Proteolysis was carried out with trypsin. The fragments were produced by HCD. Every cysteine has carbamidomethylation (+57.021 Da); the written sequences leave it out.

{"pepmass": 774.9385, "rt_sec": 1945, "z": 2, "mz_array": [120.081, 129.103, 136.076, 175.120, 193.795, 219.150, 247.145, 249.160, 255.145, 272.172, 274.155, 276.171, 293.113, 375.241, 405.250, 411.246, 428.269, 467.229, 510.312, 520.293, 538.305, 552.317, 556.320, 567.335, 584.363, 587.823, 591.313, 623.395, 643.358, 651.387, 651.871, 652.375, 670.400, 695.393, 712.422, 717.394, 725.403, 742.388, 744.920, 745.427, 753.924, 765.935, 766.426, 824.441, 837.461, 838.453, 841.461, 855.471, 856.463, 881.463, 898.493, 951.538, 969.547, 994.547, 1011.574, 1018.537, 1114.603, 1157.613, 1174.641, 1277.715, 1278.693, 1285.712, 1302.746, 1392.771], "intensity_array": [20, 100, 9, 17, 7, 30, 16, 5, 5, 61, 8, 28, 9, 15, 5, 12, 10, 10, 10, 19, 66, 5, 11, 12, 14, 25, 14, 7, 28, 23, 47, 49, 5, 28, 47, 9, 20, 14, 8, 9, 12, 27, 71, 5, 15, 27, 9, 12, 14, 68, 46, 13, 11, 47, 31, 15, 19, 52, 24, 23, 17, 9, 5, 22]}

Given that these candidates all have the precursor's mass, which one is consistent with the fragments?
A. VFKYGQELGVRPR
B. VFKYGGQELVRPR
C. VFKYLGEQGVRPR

C = VFKYLGEQGVRPR.

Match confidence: almost certain, 99%
Fragment ions:
Imm-F	120.08
Imm-Y	136.08
y1	175.12
a2	219.15
b2	247.15
y2-NH3	255.15
y2	272.17
internal-FK	276.17
b3	375.24
internal-KYL	405.25
y3-NH3	411.25
y3	428.27
y4-NH3	510.31
b4-H2O	520.29
b4	538.31
internal-FKYL	552.32
y5-NH3	567.34
y5	584.36
y10^2+	587.82
a5	623.40
y11-NH3^2+	643.36
b5	651.39
y11^2+	651.87
y11^2+ isotope	652.38
y6-NH3	695.39
y6	712.42
y12^2+	725.40
parent-H2O^2+	765.94
parent-NH3^2+	766.43
y7-NH3	824.44
b7	837.46
y7	841.46
y8-NH3	881.46
y8	898.49
y9-NH3	994.55
y9	1011.57
y10-NH3	1157.61
y10	1174.64
b11	1277.72
y11-NH3	1285.71
y11	1302.75